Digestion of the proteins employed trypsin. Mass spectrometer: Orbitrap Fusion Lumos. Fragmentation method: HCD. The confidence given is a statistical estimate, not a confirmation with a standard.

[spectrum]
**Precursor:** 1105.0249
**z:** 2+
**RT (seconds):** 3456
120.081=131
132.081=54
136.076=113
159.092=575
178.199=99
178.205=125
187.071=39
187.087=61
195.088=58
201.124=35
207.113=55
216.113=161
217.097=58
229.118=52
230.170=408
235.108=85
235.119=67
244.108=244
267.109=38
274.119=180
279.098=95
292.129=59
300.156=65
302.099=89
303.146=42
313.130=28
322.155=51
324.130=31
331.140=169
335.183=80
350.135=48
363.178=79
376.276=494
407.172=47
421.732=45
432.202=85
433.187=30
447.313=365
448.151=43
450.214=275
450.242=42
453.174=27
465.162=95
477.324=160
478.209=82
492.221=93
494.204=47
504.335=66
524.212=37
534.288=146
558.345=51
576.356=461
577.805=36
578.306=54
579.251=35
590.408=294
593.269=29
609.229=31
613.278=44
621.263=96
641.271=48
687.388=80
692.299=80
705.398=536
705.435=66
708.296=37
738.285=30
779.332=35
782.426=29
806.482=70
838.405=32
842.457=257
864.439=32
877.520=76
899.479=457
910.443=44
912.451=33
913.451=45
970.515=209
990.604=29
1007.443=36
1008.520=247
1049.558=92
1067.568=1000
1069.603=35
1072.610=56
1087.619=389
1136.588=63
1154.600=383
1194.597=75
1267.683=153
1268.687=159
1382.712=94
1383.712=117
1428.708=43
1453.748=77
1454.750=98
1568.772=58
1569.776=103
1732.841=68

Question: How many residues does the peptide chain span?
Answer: 18 residues.

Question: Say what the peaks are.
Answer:
y1	376.28
y2	447.31
y3	576.36
y4	705.40
y5	842.46
y6	899.48
y7	970.52
y8	1067.57
y9	1154.60
y9^2	577.81
y10	1267.68
y11	1382.71
y12	1453.75
y13	1568.77
b2	235.11
b3	292.13
b4	478.21
b5	641.27
y3-H2O	558.35
y4-H2O	687.39
y8-H2O	1049.56
y9-H2O	1136.59
b2-H2O	217.10
b3-H2O	274.12
b6-H2O	738.29
a2	207.11
a4	450.21
a5	613.28
internal DA	187.07
internal GH	195.09
internal LS	201.12
internal GW-CO	216.11
internal DL	229.12
internal GW	244.11
internal HE	267.11
internal YD	279.10
internal ADL	300.16
internal DAD	302.10
internal SGW-H2O	313.13
internal GHE	324.13
internal SGW	331.14
internal YDA	350.14
internal PAGH	363.18
internal GWY	407.17
internal GHEE	453.17
internal YDAD	465.16
internal PAGHE	492.22
internal SGWY	494.20
internal PAGHEE	621.26
imm. F	120.08
imm. Y	136.08
imm. W	159.09
cleaved tag	230.17
y10 13C	1268.69
y11 13C	1383.71
y12 13C	1454.75
y13 13C	1569.78

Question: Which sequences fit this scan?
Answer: FSGWYDADLSPAGHEEAK(tmt) (confidence 0.99)